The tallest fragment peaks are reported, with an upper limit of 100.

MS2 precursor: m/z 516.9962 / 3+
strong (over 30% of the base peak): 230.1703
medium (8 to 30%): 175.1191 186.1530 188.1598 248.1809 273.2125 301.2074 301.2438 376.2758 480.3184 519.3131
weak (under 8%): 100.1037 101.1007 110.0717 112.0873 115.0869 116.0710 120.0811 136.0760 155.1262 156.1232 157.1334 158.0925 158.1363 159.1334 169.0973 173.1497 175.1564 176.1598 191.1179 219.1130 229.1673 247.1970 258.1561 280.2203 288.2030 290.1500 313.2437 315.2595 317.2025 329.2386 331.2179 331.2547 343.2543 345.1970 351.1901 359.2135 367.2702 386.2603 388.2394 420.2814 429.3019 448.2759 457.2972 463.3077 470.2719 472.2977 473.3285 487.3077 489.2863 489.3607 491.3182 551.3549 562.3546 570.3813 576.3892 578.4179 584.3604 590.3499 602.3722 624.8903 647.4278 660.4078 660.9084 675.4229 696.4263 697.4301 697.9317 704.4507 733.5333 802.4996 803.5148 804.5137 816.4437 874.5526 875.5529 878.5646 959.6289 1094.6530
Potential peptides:
  [TMT6plex]-AFAAPEK[TMT6plex]K[TMT6plex] | 0.98
Modified residues: a TMT 6/10/11-plex tag on the N-terminus, a TMT 6/10/11-plex tag on K7 and a TMT 6/10/11-plex tag on K8; Mass error: +1.5 ppm; Share of listed intensity explained: 50%; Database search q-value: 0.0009; Species: Emiliania huxleyi; Precursor neutral mass: 1547.967 Da
Fragment matches: F immonium = 120.0811, whole tag = 230.1703, a1 = 273.2125, internal FAA = 290.1500, b1 = 301.2074, y2++ = 367.2702, y1 = 376.2758, a2 = 420.2814, b2 = 448.2759, y4++ = 480.3184, a3 = 491.3182, b3 = 519.3131, y6++ = 551.3549, a4 = 562.3546, internal PEK[TMT6plex] = 584.3604, b4 = 590.3499, y7++ = 624.8903, y2 = 733.5333, b6 = 816.4437, y4 = 959.6289

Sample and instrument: The biological material was derived from Emiliania huxleyi. The sample was digested using trypsin. The fragmentation method was HCD, and the measurements were made on Q Exactive HF.